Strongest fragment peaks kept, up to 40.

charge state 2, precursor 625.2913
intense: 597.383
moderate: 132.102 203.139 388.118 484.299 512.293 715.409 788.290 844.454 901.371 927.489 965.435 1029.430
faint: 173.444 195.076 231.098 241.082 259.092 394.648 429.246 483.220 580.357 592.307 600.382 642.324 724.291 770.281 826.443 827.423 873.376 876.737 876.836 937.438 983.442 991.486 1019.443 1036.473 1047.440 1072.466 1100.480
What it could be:
1) EEM(ox)EDRLQAL | very high
Monoisotopic mass: 1248.5656 Da
Mass error: +1.9 ppm
Share of listed intensity explained: 48%
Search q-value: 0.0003
Observed mass: 1248.568 Da
Fragment ions: b6-H2O = 788.290 | y8-CH4SO = 927.489 | b7-H2O = 901.371 | y7 = 844.454 | b8-H2O = 1029.430 | y1 = 132.102 | b3-H2O = 388.118 | y6 = 715.409 | y2 = 203.139 | y8 = 991.486 | y5 = 600.382 | a2 = 231.098 | b2-H2O = 241.082 | b6-H2O++ = 394.648 | b8 = 1047.440 | a8 = 1019.443 | y7-H2O = 826.443 | y7-NH3 = 827.423 | b2 = 259.092 | b8-CH4SO = 983.442

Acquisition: The sample is from Homo sapiens. The peptides went into the measurement without being digested by a protease. The experiment used Orbitrap Fusion as its mass spectrometer.